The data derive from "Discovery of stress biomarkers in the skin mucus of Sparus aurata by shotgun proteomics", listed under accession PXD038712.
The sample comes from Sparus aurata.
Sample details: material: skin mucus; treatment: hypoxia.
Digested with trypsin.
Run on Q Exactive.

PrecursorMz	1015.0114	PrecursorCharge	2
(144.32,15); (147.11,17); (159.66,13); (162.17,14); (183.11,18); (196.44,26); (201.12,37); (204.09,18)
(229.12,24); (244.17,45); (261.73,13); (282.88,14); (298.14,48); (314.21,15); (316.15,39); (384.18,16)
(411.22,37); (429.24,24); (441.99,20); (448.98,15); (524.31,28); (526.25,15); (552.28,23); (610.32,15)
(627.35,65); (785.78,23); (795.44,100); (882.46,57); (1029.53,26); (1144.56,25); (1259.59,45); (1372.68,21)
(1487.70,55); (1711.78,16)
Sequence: EVSLLDLDDFSPAPTNAPK (firm)
Modifications: none | Chemical formula: C90H141N21O32 | Error: +1.5 ppm | Intensity explained: 78% | Bonds covered: 13 of 18 | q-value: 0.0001 | Organism: Sparus aurata | Measured neutral mass: 2028.008 Da | Order taken from the database: E1-V2, P12-A13, P14-A17
Peak annotations: 147.11: y1, 244.17: y2, 627.35: y6, 795.44: y8, 882.46: y9, 1029.53: y10, 1144.56: y11, 1259.59: y12, 1372.68: y13, 1487.70: y14, 229.12: b2, 316.15: b3, 429.24: b4, 610.32: y6-NH3, 298.14: b3-H2O, 411.22: b4-H2O, 524.31: b5-H2O, 201.12: a2, 314.21: int. SLL, 384.18: int. APTN, 552.28: int. PAPTNA